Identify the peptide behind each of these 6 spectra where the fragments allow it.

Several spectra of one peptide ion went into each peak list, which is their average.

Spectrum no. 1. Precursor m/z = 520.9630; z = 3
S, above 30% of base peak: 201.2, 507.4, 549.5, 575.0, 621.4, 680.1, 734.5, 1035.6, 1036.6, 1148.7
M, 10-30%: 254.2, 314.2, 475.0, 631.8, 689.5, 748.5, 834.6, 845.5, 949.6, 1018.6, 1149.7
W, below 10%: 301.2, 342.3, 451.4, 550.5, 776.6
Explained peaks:
| m/z | ion |
|---|---|
| 549.5 | y4 |
| 776.6 | y6 +NL |
| 475.0 | y8++ +DG |
| 1035.6 | y9 +S |
| 1148.7 | y10 +L |
| 575.0 | y10++ |
| 314.2 | b3 +AIE |
| 1018.6 | y9-NH3 |
| 680.1 | y12-H2O++ |
| 550.5 | y4 isotope |
| 1036.6 | y9 isotope |
| 1149.7 | y10 isotope |
Ranked matches:
- AIEVLSDGNLVFRK, 90%
Mods: none; Molecular formula: C70H117N19O21; Share of listed intensity explained: 52%; Bonds covered: 6 of 13

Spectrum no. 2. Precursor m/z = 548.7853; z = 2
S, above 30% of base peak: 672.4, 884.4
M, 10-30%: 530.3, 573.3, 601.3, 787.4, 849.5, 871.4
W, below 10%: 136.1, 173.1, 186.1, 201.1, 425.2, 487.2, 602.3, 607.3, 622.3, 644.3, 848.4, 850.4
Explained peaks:
| m/z | ion |
|---|---|
| 530.3 | y4 |
| 601.3 | y5 +A |
| 672.4 | y6 +A |
| 787.4 | y7 +D |
| 884.4 | y8 +P |
| 425.2 | b4 |
| 602.3 | y5 isotope |
Ranked matches:
- DPPDAALLER, 99%
Mods: none; Molecular formula: C47H77N13O17; Share of listed intensity explained: 62%; Bonds covered: 5 of 9; Protein's organism: Zea mays

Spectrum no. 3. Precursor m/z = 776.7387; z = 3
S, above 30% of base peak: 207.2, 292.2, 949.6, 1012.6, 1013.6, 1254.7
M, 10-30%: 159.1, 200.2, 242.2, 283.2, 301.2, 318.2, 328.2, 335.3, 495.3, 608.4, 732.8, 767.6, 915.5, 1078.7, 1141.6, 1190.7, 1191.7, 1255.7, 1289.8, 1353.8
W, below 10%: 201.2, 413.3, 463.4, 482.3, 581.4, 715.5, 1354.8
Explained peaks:
| m/z | ion |
|---|---|
| 495.3 | y5 |
| 608.4 | y6 +I |
| 915.5 | y9 +HGL |
| 1012.6 | y10 +P |
| 1141.6 | y11 +E |
| 1254.7 | y12 +L |
| 1353.8 | y13 +V |
| 292.2 | b3 +AYG |
| 207.2 | a2 |
| 335.3 | a4 |
| 1013.6 | y10 isotope |
| 1255.7 | y12 isotope |
| 1354.8 | y13 isotope |
Ranked matches:
- AYGAIGAATAQVLEPHGLIGGSM(ox)K, 90%
Mods: oxidation on M23; Molecular formula: C102H166N28O32S; Share of listed intensity explained: 60%; Bonds covered: 8 of 23

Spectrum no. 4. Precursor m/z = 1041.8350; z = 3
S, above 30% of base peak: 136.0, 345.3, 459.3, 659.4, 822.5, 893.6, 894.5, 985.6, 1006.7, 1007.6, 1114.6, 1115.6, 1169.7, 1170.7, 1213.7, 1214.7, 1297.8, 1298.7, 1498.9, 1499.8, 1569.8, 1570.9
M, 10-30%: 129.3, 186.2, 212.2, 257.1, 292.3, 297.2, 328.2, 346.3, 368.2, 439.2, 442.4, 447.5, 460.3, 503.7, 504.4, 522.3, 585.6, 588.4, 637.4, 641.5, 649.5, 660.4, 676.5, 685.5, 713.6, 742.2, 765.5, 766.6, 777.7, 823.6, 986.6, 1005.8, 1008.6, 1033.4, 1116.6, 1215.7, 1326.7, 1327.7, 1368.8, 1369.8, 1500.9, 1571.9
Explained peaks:
| m/z | ion |
|---|---|
| 345.3 | y3 +PTK |
| 459.3 | y4 +N |
| 588.4 | y5 +E |
| 659.4 | y6 +A |
| 822.5 | y7 +Y |
| 985.6 | y8 +Y |
| 1114.6 | y9 +E |
| 1213.7 | y10 +V |
| 1326.7 | y11 +L |
| 1498.9 | y13 +GD |
| 1569.8 | y14 +A |
| 522.3 | b5 |
| 637.4 | b6 +D |
| 765.5 | b7 +Q |
| 893.6 | b8 +Q |
| 447.5 | b8++ |
| 1006.7 | b9 +L |
| 503.7 | b9++ |
| 1169.7 | b10 +Y |
| 585.6 | b10++ |
| 1298.7 | b11 +Q(deam) |
| 1369.8 | b12 +A |
| 685.5 | b12++ |
| 1005.8 | b20++ |
| 328.2 | y3-NH3 |
| 442.4 | y4-NH3 |
| 504.4 | b5-H2O |
| 136.0 | Imm-Y |
| 460.3 | y4 isotope |
| 660.4 | y6 isotope |
| 823.6 | y7 isotope |
| 894.5 | b8 isotope |
| 986.6 | y8 isotope |
| 1007.6 | b9 isotope |
| 1327.7 | y11 isotope |
Ranked matches:
- ALLHSDQQLYQ(deam)AGGAAGDLVEYYAENPTK, 45%
- ALLHSDQ(deam)QLYQAGGAAGDLVEYYAENPTK, 25%
- ALLHSDQQ(deam)LYQAGGAAGDLVEYYAENPTK, 25%
Positional isomers that this scan does not fully resolve.

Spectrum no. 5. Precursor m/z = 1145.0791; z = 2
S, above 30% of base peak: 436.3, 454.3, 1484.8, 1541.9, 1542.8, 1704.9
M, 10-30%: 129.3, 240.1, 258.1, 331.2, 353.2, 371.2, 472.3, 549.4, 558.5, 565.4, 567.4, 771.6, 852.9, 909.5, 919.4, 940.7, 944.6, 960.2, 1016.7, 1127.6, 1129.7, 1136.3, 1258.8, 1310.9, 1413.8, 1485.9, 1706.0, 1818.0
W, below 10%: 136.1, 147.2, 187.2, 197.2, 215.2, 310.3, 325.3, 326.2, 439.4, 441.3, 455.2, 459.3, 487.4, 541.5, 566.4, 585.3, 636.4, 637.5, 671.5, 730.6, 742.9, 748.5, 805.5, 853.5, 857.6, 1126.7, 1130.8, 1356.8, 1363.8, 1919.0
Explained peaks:
| m/z | ion |
|---|---|
| 147.2 | y1 +K |
| 331.2 | y3 +PS |
| 487.4 | y4 +R |
| 558.5 | y5 +A |
| 671.5 | y6 +I |
| 857.6 | y7 +W |
| 944.6 | y8 +S |
| 1129.7 | y10 +GQ |
| 565.4 | y10++ |
| 1258.8 | y11 +E |
| 1484.8 | y13 +PE |
| 742.9 | y13++ |
| 1541.9 | y14 +G |
| 771.6 | y14++ |
| 1704.9 | y15 +Y |
| 852.9 | y15++ |
| 1818.0 | y16 +L |
| 909.5 | y16++ |
| 1919.0 | y17 +T |
| 960.2 | y17++ |
| 1016.7 | y18++ +I |
| 258.1 | b2 +EQ |
| 371.2 | b3 +I |
| 472.3 | b4 +T |
| 585.3 | b5 +L |
| 748.5 | b6 +Y |
| 805.5 | b7 +G |
| 541.5 | y5-NH3 |
| 240.1 | b2-H2O |
| 353.2 | b3-H2O |
| 454.3 | b4-H2O |
| 567.4 | b5-H2O |
| 730.6 | b6-H2O |
| 1136.3 | precursor-H2O++ |
| 136.1 | Imm-Y |
| 1130.8 | y10 isotope |
| 1485.9 | y13 isotope |
| 1542.8 | y14 isotope |
| 1706.0 | y15 isotope |
Ranked matches:
- EQITLYGPEEGQSWIARPSK, 99%
Mods: none; Molecular formula: C102H157N27O33; Share of listed intensity explained: 74%; Bonds covered: 15 of 19

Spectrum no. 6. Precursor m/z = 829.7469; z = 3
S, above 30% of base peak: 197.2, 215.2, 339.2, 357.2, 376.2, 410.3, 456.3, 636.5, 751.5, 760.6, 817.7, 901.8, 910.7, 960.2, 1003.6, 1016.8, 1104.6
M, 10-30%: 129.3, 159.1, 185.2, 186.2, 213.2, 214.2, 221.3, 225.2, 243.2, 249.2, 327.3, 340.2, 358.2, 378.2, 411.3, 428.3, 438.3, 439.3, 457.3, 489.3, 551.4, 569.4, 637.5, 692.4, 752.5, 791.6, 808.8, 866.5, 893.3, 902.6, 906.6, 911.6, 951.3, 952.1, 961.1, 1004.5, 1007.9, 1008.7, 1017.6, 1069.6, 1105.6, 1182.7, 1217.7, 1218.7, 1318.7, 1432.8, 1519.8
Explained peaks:
| m/z | ion |
|---|---|
| 376.2 | y4 |
| 489.3 | y5 +I |
| 636.5 | y6 +F |
| 751.5 | y7 +D |
| 866.5 | y8 +D |
| 1003.6 | y9 +H |
| 1104.6 | y10 +T |
| 1217.7 | y11 +L |
| 1318.7 | y12 +T |
| 1432.8 | y13 +N |
| 1519.8 | y14 +S |
| 760.6 | y14++ |
| 817.7 | y15++ +N |
| 910.7 | y16++ +W |
| 960.2 | y17++ +V |
| 1016.8 | y18++ +I |
| 243.2 | b2 +EL |
| 357.2 | b3 +N |
| 456.3 | b4 +V |
| 569.4 | b5 +I |
| 692.4 | b12++ |
| 214.2 | y2-H2O |
| 951.3 | y17-H2O++ |
| 225.2 | b2-H2O |
| 339.2 | b3-H2O |
| 438.3 | b4-H2O |
| 551.4 | b5-H2O |
| 215.2 | a2 |
| 159.1 | Imm-W |
| 358.2 | b3 isotope |
| 457.3 | b4 isotope |
| 637.5 | y6 isotope |
| 752.5 | y7 isotope |
| 1004.5 | y9 isotope |
| 1105.6 | y10 isotope |
| 1218.7 | y11 isotope |
Ranked matches:
- ELNVIVWNSNTLTHDDFIGSGR, 99%
Mods: none; Molecular formula: C109H167N31O36; Share of listed intensity explained: 68%; Bonds covered: 17 of 21

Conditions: This one is from Zea mays. The peptide ions were fragmented by HCD. MS2 resolution: low (0.5 m/z tolerance).